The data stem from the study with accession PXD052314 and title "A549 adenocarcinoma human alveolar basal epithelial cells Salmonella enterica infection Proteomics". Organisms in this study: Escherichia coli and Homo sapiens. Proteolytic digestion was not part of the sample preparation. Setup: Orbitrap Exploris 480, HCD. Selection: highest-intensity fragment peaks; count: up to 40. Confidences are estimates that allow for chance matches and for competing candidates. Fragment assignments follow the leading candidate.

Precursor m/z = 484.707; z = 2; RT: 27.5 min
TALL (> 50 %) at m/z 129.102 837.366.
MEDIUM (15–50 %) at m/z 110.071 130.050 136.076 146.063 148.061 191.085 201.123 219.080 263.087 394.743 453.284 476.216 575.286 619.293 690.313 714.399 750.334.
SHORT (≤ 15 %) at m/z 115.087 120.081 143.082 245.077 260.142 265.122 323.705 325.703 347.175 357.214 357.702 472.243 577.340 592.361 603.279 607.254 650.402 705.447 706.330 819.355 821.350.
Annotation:
mz,ion
148.061,y1 +E
263.087,y2 +D
619.293,y5 +KEV
750.334,y6 +M
837.366,y7 +S
219.080,b2 +MS
607.254,b5 +MKE
706.330,b6 +V
821.350,b7 +D
130.050,y1-18
245.077,y2-18
819.355,y7-18
191.085,a2
347.175,int. SMK
357.214,int. KEV
472.243,int. KEVD
476.216,int. SMKE
Top candidate: MSMKEVDE (0.99)
Molecular formula: C38H65N9O16S2 | Share of listed intensity explained: 44% | Cleavages seen: 6 of 7 | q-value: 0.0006 | Neutral mass: 967.399 Da